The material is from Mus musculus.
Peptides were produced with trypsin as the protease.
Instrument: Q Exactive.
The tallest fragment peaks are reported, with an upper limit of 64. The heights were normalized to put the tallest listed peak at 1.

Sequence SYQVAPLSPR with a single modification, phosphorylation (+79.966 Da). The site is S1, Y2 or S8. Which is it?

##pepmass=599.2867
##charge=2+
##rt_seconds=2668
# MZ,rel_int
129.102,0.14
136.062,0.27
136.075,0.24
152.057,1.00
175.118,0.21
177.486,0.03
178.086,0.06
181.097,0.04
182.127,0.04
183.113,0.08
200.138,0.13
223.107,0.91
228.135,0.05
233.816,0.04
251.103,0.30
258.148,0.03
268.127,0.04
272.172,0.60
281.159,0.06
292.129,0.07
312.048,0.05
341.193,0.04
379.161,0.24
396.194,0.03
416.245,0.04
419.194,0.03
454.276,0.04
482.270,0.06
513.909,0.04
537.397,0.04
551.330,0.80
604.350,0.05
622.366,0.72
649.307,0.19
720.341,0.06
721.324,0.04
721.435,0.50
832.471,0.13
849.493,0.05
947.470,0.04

It is S8, and not Y2, that fits b2 at 251.103, b3 at 379.161 and y5 at 649.307. A modification at S8 accounts for b2 at 251.103, b3 at 379.161 and y5 at 649.307, whereas one at S1 does not. The site turns out to be S8: SYQVAPLS(+79.97)PR.

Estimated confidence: secure, 99%
Matched peaks: 136.075 immonium Y, 175.118 y1, 200.138 int QV-CO, 223.107 a2, 228.135 int QV, 251.103 b2, 272.172 y2, 292.129 int YQ, 341.193 y3-H3PO4, 379.161 b3, 454.276 y4-H3PO4, 551.330 y5-H3PO4, 622.366 y6-H3PO4, 649.307 y5, 720.341 y6, 721.435 y7-H3PO4, 849.493 y8-H3PO4, 947.470 y8